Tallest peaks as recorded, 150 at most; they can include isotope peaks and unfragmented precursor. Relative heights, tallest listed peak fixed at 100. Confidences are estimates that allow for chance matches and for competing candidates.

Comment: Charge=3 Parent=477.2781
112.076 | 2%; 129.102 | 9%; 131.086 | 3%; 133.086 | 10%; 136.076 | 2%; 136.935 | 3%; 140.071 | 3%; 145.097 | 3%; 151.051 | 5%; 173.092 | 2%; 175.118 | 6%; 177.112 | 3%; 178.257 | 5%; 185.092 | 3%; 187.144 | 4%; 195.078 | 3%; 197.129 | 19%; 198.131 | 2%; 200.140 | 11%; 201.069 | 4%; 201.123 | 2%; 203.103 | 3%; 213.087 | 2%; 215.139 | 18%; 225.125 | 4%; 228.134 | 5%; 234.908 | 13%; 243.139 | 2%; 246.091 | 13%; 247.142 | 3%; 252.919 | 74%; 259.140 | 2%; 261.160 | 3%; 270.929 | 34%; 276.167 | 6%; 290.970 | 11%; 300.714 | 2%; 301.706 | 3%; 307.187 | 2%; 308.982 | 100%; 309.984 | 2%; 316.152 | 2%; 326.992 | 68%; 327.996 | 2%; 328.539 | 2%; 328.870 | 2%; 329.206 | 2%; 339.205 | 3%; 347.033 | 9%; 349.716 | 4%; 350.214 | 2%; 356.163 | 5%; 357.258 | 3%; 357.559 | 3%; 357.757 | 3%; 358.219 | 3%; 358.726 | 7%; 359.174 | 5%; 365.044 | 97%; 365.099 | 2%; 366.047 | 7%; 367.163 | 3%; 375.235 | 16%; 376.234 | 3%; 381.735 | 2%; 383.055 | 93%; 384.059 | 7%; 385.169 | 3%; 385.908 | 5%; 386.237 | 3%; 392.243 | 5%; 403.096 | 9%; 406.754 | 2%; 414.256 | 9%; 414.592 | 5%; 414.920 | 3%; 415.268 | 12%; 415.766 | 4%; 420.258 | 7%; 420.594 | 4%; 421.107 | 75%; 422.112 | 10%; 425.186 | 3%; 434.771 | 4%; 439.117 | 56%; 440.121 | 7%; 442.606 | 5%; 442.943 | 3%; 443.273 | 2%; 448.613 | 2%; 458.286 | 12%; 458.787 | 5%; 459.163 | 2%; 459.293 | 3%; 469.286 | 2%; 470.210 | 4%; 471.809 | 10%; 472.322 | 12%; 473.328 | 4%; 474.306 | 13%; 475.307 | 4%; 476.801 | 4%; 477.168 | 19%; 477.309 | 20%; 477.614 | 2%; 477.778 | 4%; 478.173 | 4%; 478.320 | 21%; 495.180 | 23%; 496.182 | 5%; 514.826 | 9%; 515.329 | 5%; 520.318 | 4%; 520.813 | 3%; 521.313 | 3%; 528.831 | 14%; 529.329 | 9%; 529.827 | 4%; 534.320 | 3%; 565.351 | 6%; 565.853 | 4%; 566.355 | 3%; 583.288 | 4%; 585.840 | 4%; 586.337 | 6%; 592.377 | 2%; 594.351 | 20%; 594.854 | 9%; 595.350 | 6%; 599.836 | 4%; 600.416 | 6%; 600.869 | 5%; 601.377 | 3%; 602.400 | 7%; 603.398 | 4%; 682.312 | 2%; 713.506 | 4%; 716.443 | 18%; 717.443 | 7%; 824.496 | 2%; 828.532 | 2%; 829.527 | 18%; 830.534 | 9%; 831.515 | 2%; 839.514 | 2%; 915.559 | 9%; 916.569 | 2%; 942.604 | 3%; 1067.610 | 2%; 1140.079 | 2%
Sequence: ELMNILNKVVTR
Confidence: confident, 99%
PTMs: none
Formula: C62H112N18O18S
Calculated monoisotopic mass: 1428.8123 Da
Precursor mass error: +0.1 ppm
Intensity explained: 19%
Bond coverage: 10 of 11
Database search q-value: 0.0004
From protein: Calpain small subunit 1 (CAPNS1, P04632)
Species: Homo sapiens
Neutral mass: 1428.812 Da
Order not fixed by the main ion series: E1-L2
Ions assigned: y1 (175.12) | a2 (215.14) | b2-H2O (225.13) | y2-NH3 (259.14) | y2 (276.17) | y5^2+ (301.71) | y6-H2O^2+ (349.72) | b3-H2O (356.16) | y6^2+ (358.73) | y3 (375.24) | y7-NH3^2+ (406.75) | y7^2+ (415.27) | y7^2+ isotope (415.77) | b4-H2O (470.21) | y8^2+ (471.81) | y4 (474.31) | y4 isotope (475.31) | y9-NH3^2+ (520.32) | y9^2+ (528.83) | y9^2+ isotope (529.33) | y9^2+ 2nd isotope (529.83) | b5-H2O (583.29) | y10-NH3^2+ (585.84) | y10-NH3^2+ isotope (586.34) | y10^2+ (594.35) | y10^2+ isotope (594.85) | y10^2+ 2nd isotope (595.35) | y5 (602.40) | y5 isotope (603.40) | y6 (716.44) | y6 isotope (717.44) | y7 (829.53) | y7 isotope (830.53) | y8 (942.60)

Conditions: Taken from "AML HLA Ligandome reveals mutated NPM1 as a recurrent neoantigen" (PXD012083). Species sampled: Homo sapiens. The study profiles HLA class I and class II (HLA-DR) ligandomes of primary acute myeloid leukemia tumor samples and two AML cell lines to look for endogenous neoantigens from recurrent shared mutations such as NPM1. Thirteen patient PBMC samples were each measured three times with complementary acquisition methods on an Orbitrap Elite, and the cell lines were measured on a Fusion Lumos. Sample details: clinical group: acute myeloid leukemia; extract: HLA-bound peptides (immunoprecipitation). Was there a digestion step? No, the peptides were measured without protease treatment. The experiment used HCD for fragmentation.